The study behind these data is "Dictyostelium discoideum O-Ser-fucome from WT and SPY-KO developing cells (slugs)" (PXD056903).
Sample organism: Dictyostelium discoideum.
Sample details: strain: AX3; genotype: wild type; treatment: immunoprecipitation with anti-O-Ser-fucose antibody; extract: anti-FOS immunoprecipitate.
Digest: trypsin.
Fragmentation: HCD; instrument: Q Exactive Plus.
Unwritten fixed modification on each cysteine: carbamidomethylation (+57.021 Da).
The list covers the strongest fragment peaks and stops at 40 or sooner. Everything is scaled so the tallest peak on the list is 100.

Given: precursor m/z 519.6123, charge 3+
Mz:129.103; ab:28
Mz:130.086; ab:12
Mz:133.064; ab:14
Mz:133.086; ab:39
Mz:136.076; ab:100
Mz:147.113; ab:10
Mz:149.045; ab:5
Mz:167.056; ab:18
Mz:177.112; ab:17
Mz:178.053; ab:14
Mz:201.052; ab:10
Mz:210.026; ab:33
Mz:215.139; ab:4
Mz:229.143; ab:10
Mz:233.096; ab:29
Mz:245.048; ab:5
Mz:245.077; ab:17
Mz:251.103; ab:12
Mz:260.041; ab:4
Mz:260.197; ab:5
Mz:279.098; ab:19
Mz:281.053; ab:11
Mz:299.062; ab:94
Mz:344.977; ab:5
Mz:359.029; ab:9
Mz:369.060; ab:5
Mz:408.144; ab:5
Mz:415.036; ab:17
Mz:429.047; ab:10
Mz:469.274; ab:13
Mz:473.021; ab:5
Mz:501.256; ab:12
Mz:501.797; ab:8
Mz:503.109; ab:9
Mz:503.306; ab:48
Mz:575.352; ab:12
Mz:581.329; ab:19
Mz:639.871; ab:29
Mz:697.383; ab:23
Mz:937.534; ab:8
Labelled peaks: y1 +K at 147.113; y2 +I at 260.197; y5 +SSF at 581.329; y8 +KEV at 937.534; y8^2 at 469.274; y10^2 +IV at 575.352; y11^2 +E at 639.871; y12^2 +D at 697.383; b2 +YD at 279.098; b3 +E at 408.144; y1-18 at 129.103; y1-17 at 130.086; a2 at 251.103; imm(Y) at 136.076
Candidate: YDEIVKEVSSFIK [very strong]
Formula: C72H113N15O23 | Monoisotopic mass: 1555.8134 Da | Error: +1.1 ppm | Intensity explained: 39% | Neutral mass: 1555.815 Da